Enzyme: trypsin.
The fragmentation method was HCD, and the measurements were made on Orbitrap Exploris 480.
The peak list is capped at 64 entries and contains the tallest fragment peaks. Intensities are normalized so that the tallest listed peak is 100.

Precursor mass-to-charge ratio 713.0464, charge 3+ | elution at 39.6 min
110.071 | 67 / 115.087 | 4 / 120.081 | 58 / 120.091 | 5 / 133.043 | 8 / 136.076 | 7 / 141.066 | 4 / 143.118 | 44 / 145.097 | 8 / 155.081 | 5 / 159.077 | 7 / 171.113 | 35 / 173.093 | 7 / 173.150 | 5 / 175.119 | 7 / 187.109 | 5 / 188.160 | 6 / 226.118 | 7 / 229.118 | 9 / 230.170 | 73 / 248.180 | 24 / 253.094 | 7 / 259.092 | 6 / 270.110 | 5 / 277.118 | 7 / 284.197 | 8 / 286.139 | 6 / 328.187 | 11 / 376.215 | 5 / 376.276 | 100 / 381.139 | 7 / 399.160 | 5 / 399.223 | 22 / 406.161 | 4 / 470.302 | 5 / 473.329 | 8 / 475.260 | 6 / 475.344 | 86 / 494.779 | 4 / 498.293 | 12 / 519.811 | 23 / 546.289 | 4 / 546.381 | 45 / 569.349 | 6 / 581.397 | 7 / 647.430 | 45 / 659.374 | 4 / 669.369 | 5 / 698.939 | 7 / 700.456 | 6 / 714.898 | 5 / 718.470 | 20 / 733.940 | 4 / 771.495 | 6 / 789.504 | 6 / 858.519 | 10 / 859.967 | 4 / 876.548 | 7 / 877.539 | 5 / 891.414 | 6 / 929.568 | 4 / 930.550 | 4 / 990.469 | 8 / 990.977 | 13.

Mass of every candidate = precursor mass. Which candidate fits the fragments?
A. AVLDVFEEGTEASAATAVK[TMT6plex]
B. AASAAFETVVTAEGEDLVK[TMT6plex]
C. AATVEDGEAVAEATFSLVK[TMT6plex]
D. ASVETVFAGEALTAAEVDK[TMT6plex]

Final answer: A, AVLDVFEEGTEASAATAVK[TMT6plex]. Matched b and y fragment ions: 10 for A, 2 for B, 2 for C and 2 for D.

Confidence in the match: 99%
What each peak is:
| m/z | ion |
|---|---|
| 376.276 | y1 |
| 475.344 | y2 |
| 546.381 | y3 |
| 647.430 | y4 |
| 718.470 | y5 |
| 789.504 | y6 |
| 171.113 | b2 |
| 284.197 | b3 |
| 399.223 | b4 |
| 498.293 | b5 |
| 700.456 | y5-H2O |
| 771.495 | y6-H2O |
| 858.519 | y7-H2O |
| 929.568 | y8-H2O |
| 930.550 | y8-NH3 |
| 143.118 | a2 |
| 141.066 | internal-GT-H2O |
| 145.097 | internal-AT-CO |
| 155.081 | internal-AT-H2O |
| 159.077 | internal-GT |
| 173.093 | internal-AT |
| 229.118 | internal-LD |
| 259.092 | internal-EE |
| 277.118 | internal-FE |
| 328.187 | internal-VLD |
| 406.161 | internal-FEE |
| 120.081 | imm F |
| 230.170 | intact tag |